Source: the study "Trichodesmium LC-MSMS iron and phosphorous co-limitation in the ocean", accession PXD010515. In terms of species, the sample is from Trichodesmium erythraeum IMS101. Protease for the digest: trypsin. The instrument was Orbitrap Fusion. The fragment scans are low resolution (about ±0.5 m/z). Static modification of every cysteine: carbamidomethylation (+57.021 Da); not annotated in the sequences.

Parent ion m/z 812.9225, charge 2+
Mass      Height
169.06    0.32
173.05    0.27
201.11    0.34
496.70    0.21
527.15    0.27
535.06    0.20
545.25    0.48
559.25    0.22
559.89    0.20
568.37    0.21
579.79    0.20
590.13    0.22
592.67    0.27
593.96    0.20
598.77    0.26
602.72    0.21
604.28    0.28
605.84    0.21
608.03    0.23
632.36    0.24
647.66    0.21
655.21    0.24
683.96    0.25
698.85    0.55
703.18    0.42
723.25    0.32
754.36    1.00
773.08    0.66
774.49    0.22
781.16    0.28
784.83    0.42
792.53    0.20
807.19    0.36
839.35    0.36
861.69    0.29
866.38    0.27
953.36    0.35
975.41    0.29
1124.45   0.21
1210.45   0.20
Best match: SLVDSGISPSHPAMVK (very likely)
Precursor error: +0.9 ppm
Backbone bonds with an ion: 6 of 15
Protein: Squalene-hopene cyclase (Tery_0727, Q118B5)
Protein positions: 318-333
Taxon: Trichodesmium erythraeum
Precursor neutral mass: 1623.830 Da
Order not shown by the fragments: S1-L2, V3-D4, S5-G6, P9-H11, P12-K16
Assignments:
545.25 → y5
866.38 → y8
953.36 → y9
1210.45 → y12
605.84 → y12++
201.11 → b2
559.25 → b6
527.15 → y5-H2O
173.05 → a2